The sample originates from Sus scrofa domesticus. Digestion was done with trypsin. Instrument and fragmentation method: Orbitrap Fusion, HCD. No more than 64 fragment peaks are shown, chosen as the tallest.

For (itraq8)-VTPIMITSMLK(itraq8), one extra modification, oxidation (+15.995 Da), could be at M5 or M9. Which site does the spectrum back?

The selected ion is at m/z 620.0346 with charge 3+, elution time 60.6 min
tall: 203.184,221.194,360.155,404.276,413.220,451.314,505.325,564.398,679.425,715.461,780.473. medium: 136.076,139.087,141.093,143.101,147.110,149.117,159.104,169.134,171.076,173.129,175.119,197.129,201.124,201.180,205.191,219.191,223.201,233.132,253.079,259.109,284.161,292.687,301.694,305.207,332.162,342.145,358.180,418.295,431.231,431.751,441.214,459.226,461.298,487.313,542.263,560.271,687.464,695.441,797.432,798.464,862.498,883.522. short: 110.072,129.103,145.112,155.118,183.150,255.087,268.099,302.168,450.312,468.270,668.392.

Evidence: y3 at 695.441, b5 at 862.498 and y5 at 883.522. Fits M5. Does not fit M9. The site is M5, and the peptide is written (itraq8)-VTPIM(ox)ITSMLK(itraq8).

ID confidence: 0.99
Explained peaks: y1 (451.314) | y2 (564.398) | y3 (695.441) | y5 (883.522) | b1 (404.276) | b2 (505.325) | b4 (715.461) | b5 (862.498) | y9-H2O++ (668.392) | b2-H2O (487.313) | a4 (687.464) | internal-ITS-H2O (284.161) | internal-ITS (302.168) | internal-SML (332.162) | internal-PIM(ox) (358.180) | internal-TPIM(ox) (459.226)